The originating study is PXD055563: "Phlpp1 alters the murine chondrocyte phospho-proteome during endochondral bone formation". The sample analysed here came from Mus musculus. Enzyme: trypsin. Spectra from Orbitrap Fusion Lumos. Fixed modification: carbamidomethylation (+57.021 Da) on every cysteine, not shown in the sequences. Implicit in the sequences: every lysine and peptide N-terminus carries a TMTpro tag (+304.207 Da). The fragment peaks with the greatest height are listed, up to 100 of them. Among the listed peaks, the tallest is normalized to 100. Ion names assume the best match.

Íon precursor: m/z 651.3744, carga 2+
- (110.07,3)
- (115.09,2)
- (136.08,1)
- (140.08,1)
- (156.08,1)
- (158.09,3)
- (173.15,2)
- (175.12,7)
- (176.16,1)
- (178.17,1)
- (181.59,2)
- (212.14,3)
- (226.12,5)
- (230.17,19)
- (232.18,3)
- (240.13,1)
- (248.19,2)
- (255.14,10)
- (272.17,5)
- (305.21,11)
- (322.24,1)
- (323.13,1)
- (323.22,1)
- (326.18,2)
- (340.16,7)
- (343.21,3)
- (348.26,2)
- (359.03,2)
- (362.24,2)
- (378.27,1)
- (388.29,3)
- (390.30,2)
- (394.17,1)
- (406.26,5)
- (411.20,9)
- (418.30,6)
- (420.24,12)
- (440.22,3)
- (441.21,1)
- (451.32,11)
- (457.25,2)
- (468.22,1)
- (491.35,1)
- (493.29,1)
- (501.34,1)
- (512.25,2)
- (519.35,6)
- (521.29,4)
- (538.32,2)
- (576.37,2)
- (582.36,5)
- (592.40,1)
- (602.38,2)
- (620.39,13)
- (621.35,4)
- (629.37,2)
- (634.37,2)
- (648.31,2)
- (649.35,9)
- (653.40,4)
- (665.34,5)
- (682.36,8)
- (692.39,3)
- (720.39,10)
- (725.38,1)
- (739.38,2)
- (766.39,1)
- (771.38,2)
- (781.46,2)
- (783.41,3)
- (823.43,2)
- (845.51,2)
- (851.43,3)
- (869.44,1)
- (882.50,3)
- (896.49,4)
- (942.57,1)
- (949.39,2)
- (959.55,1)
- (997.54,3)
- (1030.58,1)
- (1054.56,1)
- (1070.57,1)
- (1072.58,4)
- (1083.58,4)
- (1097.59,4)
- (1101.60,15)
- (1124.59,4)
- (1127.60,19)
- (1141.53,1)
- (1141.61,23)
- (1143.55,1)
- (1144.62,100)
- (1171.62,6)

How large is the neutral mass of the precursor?
The m/z less the proton mass (1.00728), all multiplied by 2, is 1300.734 Da.

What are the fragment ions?
175.12 (y1 +R), 272.17 (y2 +P), 343.21 (y3 +A), 457.25 (y4 +N), 682.36 (y6 +PQ), 783.41 (y7 +T), 896.49 (y8 +I), 406.26 (b1 +T), 519.35 (b2 +I), 620.39 (b3 +T), 845.51 (b5 +PQ), 959.55 (b6 +N), 1030.58 (b7 +A), 158.09 (y1-NH3), 255.14 (y2-NH3), 326.18 (y3-NH3), 440.22 (y4-NH3), 665.34 (y6-NH3), 766.39 (y7-NH3), 501.34 (b2-H2O), 602.38 (b3-H2O), 378.27 (a1), 491.35 (a2), 592.40 (a3), 305.21 (whole tag)

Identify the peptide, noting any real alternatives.
TITPQNAPR
Estimated confidence: 90%

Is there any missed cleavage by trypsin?
Zero.